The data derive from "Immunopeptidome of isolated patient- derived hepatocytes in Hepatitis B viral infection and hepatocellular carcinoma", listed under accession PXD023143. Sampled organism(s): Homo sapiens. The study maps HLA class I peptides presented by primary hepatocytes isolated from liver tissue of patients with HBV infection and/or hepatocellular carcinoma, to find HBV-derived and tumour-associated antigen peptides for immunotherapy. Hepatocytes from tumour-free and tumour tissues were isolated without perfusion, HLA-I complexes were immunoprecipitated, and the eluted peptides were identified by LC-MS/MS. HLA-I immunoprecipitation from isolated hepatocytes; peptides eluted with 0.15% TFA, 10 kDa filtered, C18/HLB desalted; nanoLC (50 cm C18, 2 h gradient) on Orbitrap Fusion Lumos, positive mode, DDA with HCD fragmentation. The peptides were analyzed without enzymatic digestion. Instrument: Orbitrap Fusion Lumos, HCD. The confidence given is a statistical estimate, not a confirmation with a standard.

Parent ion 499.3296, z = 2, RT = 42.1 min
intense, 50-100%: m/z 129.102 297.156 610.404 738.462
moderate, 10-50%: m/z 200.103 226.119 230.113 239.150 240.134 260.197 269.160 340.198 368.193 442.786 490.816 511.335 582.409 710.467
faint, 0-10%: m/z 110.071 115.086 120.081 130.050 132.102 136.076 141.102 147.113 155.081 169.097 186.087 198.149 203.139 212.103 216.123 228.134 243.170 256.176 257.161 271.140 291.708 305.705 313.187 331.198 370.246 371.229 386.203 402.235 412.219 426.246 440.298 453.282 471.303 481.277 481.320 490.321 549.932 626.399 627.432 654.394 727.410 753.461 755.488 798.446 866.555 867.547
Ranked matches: {"VRAIAVQKL": "99%"}
Modified residues: none
Molecular formula: C45H84N14O11
Theoretical neutral mass: 996.6444 Da
Precursor mass error: +0.2 ppm
Cleavages seen: 6 of 8
Protein: Phosphatidylinositol 4,5-bisphosphate 3-kinase catalytic subunit gamma isoform (PIK3CG, P48736)
Location: 640-648
Taxon: Homo sapiens
Observed mass: 996.645 Da
Stretches of unproven order: V1-R2, A3-I4
Annotation: 132.102 [y(1)], 260.197 [y(2)], 256.176 [b(2)], 440.298 [b(4)], 511.335 [b(5)], 610.404 [b(6)], 305.705 [b(6)^2+], 738.462 [b(7)], 866.555 [b(8)], 243.170 [y(2)-NH3], 370.246 [y(3)-H2O], 371.229 [y(3)-NH3], 239.150 [b(2)-NH3], 582.409 [a(6)], 710.467 [a(7)], 490.321 [parent-H2O^2+], 490.816 [parent-NH3^2+]
Apparently also in the isolation window: AQAPDLQRV (2+), giving 200.103 [b(2)], 271.140 [b(3)], 368.193 [b(4)], 727.410 [y(6)], 798.446 [y(7)]